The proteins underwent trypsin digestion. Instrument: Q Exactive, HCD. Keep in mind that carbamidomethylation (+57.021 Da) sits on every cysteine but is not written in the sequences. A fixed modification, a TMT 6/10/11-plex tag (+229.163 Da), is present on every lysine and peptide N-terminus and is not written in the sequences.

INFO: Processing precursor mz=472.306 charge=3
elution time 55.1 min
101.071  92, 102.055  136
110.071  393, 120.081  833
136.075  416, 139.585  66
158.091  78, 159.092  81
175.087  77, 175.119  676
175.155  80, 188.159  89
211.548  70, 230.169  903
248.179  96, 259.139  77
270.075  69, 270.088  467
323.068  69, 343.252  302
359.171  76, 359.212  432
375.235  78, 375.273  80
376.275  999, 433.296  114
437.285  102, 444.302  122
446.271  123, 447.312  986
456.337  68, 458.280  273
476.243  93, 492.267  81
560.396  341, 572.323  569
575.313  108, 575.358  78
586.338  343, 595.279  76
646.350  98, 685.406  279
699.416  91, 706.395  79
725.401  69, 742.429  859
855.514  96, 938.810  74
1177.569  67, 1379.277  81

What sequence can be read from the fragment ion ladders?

Precursor neutral mass is 1413.896 Da (m/z 472.306, charge state 3+).

y ladder from the C-terminus, baseline water + proton = 19.018:
y1 376.275: +357.257 = K(+229.16)
y2 447.312: +71.037 = A
y3 560.396: +113.084 = L/I
Step from the last y ion to MH+: 854.51 = a stretch that the mass alone does not identify

Starting from a proton (1.007), the b series reads from the N-terminus:
b1 359.212: +358.205 = E with the terminal +229.16
b2 458.280: +99.068 = V
b3 572.323: +114.043 = N
b4 685.406: +113.083 = L/I
b5 742.429: +57.023 = G
b6 855.514: +113.085 = L/I
The whole peptide (MH+ - H2O) lies 541.38 above the last b ion, matching a stretch that the mass alone does not identify

It matches EVNLGLLAK, which is 1413.896 Da by calculation. Telling L from I takes more than these masses.

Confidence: confident, 99%
Peaks accounted for: 376.28 y1 | 447.31 y2 | 560.40 y3 | 359.21 b1 | 458.28 b2 | 572.32 b3 | 685.41 b4 | 742.43 b5 | 855.51 b6 | 725.40 b5-17 | 102.06 immonium E | 230.17 tag ion